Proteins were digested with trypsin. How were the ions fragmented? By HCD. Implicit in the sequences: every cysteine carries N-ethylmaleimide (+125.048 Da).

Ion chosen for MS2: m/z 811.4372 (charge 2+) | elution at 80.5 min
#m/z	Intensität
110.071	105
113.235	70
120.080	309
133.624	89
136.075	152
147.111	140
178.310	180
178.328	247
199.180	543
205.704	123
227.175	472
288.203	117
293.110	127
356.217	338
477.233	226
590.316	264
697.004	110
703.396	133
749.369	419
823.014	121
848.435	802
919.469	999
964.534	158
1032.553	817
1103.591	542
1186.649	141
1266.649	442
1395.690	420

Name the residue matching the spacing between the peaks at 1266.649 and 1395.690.
Subtraction gives 129.041, which matches the residue mass of glutamate (E) (129.043).

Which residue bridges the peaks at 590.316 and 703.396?
Spacing 113.080 -> leucine or isoleucine (L/I), residue mass 113.084.

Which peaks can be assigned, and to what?
y1 +K 147.111, y7 749.369, y8 +V 848.435, y9 +A 919.469, y10 +L 1032.553, y11 +A 1103.591, y12 +Y 1266.649, y13 +E 1395.690, b2 +LL 227.175, b3 +E 356.217, b5 +YA 590.316, b6 +L 703.396, a2 199.180, internal-EY 293.110, internal-LEYA 477.233, imm(Y) 136.075

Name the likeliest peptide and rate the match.
LLEYALAVEDVTSAK
Posterior probability: 0.99